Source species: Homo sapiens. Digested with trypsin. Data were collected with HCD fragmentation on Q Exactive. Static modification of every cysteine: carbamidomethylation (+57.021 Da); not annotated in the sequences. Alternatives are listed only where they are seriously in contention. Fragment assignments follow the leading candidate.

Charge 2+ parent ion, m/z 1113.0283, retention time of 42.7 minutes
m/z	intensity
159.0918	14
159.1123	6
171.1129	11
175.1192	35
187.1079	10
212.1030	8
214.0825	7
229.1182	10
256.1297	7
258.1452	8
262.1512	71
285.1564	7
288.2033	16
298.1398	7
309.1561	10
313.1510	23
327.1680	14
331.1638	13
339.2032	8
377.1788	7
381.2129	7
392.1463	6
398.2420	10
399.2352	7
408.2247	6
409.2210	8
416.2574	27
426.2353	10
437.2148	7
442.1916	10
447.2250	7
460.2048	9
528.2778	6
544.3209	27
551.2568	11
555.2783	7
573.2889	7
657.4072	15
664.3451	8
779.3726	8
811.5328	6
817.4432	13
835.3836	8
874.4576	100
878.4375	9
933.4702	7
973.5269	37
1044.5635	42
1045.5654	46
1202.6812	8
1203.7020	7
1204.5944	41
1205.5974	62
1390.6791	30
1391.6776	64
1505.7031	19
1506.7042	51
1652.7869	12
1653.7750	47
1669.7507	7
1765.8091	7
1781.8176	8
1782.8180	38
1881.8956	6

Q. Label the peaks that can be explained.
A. 175.1192 -> y1 | 288.2033 -> y2 | 416.2574 -> y3 | 544.3209 -> y4 | 657.4072 -> y5 | 817.4432 -> y6 | 874.4576 -> y7 | 973.5269 -> y8 | 1044.5635 -> y9 | 1204.5944 -> y10 | 1390.6791 -> y11 | 1505.7031 -> y12 | 1781.8176 -> y14 | 171.1129 -> b2 | 258.1452 -> b3 | 573.2889 -> b6 | 835.3836 -> b8 | 399.2352 -> y3-NH3 | 327.1680 -> b4-H2O | 426.2353 -> b5-H2O | 555.2783 -> b6-H2O | 159.1123 -> internal-SV-CO | 187.1079 -> internal-SV | 229.1182 -> internal-VE | 331.1638 -> internal-GSSV | 392.1463 -> internal-EFD | 159.0918 -> imm(W) | 1045.5654 -> y9 13C

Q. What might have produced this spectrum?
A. IGSSVEFDWCAVGCIQQLR
Reliability: near certain
Competing matches: none

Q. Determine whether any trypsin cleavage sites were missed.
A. None present.

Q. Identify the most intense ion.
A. At m/z 874.4576: y7, corresponding to the last 7 residues (GCIQQLR), charge 1+.